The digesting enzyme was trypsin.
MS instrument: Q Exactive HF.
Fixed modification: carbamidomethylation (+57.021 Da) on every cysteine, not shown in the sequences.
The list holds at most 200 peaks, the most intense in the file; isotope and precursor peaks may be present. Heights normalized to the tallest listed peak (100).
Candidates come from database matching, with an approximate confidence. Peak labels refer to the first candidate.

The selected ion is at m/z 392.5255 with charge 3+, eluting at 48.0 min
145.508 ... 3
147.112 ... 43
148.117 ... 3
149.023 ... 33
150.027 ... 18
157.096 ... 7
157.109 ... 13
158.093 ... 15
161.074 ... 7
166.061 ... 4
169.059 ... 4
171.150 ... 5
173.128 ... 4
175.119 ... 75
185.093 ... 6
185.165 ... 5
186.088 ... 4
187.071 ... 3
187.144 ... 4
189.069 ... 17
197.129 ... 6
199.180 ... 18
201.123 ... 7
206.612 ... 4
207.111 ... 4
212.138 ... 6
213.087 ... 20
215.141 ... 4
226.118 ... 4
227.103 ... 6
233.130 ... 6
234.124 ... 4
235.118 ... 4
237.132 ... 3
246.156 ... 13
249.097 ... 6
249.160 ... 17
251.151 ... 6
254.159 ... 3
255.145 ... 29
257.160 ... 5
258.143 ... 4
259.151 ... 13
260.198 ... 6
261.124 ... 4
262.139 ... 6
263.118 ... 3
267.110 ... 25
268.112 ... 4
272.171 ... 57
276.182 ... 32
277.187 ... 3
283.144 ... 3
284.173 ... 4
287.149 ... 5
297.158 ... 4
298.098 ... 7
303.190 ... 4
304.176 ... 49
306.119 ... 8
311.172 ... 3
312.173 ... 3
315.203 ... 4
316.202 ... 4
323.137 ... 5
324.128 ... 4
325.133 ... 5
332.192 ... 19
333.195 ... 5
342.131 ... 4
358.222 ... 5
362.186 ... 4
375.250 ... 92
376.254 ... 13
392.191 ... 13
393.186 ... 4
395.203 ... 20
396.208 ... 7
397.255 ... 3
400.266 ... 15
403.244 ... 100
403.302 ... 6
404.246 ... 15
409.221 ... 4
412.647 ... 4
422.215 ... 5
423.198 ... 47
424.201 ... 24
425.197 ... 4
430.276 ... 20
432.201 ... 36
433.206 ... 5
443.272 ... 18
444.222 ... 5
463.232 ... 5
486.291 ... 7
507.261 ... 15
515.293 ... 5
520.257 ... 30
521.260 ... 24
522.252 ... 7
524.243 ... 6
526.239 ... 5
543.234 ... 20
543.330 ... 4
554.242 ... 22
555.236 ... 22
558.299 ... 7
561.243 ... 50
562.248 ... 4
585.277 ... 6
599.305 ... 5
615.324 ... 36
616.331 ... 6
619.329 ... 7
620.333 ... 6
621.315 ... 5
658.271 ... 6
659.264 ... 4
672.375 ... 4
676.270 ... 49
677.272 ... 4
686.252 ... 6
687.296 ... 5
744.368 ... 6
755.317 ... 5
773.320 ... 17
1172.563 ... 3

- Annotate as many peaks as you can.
  y1 175.119, y2 272.171, y3 432.201, y4 561.243, y5 676.270, y6 773.320, b2 304.176, b3 403.244, b5 615.324, b6 744.368, y1-18 157.109, y1-17 158.093, y2-18 254.159, y2-17 255.145, y4-18 543.234, y6-18 755.317, b2-17 287.149, a2 276.182, a3 375.250, internal PD-28 185.093, internal VP 197.129, internal PD 213.087, internal PDE 342.131, a2+i 277.187, a3+i 376.254, b3+i 404.246, y3+i 433.206, y4+i 562.248, b5+i 616.331, y5+i 677.272

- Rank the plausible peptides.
  1. RFVPDECPR (99%)

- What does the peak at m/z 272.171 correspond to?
  m/z 272.171 corresponds to y2, i.e. the last 2 residues (PR), charge 1+.

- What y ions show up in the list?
  y1, y2, y3, y4, y5 and y6.